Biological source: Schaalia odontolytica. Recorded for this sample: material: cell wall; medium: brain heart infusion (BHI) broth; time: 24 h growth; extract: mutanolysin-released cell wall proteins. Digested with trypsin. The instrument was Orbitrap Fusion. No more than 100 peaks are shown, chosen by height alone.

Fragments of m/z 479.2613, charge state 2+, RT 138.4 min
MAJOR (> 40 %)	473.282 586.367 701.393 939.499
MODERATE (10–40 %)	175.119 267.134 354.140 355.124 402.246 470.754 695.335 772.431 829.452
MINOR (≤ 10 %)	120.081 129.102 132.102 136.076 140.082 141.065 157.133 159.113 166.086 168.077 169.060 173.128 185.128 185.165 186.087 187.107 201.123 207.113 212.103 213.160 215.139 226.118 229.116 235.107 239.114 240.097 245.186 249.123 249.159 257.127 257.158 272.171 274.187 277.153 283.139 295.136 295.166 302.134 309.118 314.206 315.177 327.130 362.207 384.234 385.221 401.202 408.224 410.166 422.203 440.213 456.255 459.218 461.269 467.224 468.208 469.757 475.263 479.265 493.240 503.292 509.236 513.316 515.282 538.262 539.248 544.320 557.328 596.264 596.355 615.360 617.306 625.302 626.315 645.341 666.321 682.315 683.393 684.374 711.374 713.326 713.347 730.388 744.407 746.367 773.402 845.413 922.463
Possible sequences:
* QGADLAQVR - 99%
Chemical formula: C39H68N14O14 | Calculated monoisotopic mass: 956.5039 Da | Explained intensity: 55% | Bonds covered: 8 of 8 | Order not shown by the fragments: none
Assignments: 157.133 -> LA-CO internal | 168.077 -> b2-H2O | 169.060 -> b2-NH3 | 175.119 -> y1 | 185.128 -> LA internal | 186.087 -> b2 | 201.123 -> DL-CO internal | 229.116 -> DL internal | 239.114 -> b3-H2O | 240.097 -> b3-NH3 | 257.127 -> b3 | 257.158 -> y2-NH3 | 274.187 -> y2 | 354.140 -> b4-H2O | 355.124 -> b4-NH3 | 384.234 -> y3-H2O | 385.221 -> y3-NH3 | 402.246 -> y3 | 456.255 -> y4-NH3 | 467.224 -> b5-H2O | 468.208 -> b5-NH3 | 473.282 -> y4 | 538.262 -> b6-H2O | 539.248 -> b6-NH3 | 586.367 -> y5 | 666.321 -> b7-H2O | 701.393 -> y6 | 772.431 -> y7 | 829.452 -> y8